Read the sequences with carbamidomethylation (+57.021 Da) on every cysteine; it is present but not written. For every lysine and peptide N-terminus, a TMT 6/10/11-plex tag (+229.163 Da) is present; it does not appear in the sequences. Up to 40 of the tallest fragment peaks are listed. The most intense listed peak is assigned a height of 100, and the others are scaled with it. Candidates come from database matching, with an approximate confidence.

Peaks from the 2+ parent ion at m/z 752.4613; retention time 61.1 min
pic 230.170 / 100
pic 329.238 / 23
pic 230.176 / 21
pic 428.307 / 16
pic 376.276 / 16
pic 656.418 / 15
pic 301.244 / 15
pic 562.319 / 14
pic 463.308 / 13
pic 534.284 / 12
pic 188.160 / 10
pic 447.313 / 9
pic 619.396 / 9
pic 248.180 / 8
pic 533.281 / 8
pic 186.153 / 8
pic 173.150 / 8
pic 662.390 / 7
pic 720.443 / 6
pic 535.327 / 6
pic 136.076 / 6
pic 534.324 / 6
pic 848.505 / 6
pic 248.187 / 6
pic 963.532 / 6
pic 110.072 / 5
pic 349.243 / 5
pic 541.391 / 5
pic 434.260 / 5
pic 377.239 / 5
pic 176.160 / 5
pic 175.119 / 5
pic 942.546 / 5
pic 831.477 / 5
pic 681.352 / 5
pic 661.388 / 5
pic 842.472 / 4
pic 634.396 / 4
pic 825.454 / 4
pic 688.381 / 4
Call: VVLDQTGVSK 99%
Modifications: only the fixed ones
Calculated monoisotopic mass: 1502.9074 Da
Intensity explained: 56%
Source protein: tRNA selenocysteine 1-associated protein 1 (TRNAU1AP, Q9NX07)
Precursor neutral mass: 1502.908 Da
Peak identities: 230.170 [whole tag] | 301.244 [a1] | 329.238 [b1] | 376.276 [y1] | 428.307 [b2] | 463.308 [y2] | 541.391 [b3] | 619.396 [y4] | 656.418 [b4] | 720.443 [y5] | 831.477 [y6-NH3] | 848.505 [y6] | 942.546 [b7] | 963.532 [y7]

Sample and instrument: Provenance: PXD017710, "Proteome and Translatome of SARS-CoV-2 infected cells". The biological material was derived from Homo sapiens. The sample: run type: fraction series; material: cells; fraction: 5. Proteins were subjected to digestion with trypsin. Fragmentation: HCD; instrument: Q Exactive HF.